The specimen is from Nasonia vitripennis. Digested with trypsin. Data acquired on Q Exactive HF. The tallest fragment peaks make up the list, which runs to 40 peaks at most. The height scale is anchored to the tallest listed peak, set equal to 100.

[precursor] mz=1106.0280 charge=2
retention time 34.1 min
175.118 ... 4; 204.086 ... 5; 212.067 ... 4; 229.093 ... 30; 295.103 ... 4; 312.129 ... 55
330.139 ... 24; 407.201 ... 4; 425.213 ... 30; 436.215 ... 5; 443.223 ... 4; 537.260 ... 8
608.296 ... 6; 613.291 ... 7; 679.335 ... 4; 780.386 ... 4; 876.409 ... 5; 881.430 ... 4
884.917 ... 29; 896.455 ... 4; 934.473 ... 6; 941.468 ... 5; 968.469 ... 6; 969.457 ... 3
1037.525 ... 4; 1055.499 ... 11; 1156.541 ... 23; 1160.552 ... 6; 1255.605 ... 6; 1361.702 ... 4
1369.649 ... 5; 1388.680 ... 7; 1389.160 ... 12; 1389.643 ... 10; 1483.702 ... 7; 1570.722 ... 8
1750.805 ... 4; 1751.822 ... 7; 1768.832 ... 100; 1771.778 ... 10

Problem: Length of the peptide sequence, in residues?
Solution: Number of residues: 22.

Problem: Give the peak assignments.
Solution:
175.118: y(1)
212.067: b(2)-17
229.093: b(2)
312.129: b(3)-18
330.139: b(3)
425.213: b(4)-18
436.215: y(4)
443.223: b(4)
537.260: y(5)
608.296: y(6)
613.291: PTSNNV internal
679.335: y(7)
780.386: y(8)
876.409: y(18)-17(2+)
881.430: y(9)
884.917: y(18)(2+)
941.468: y(19)(2+)
968.469: y(10)
1055.499: b(10)
1156.541: b(11)
1255.605: y(13)
1369.649: y(14)
1483.702: y(15)
1570.722: y(16)
1750.805: y(18)-18
1751.822: y(18)-17
1768.832: y(18)

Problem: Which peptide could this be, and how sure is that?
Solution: NNTIPTSNNVTSSTTAATSSSR [0.99]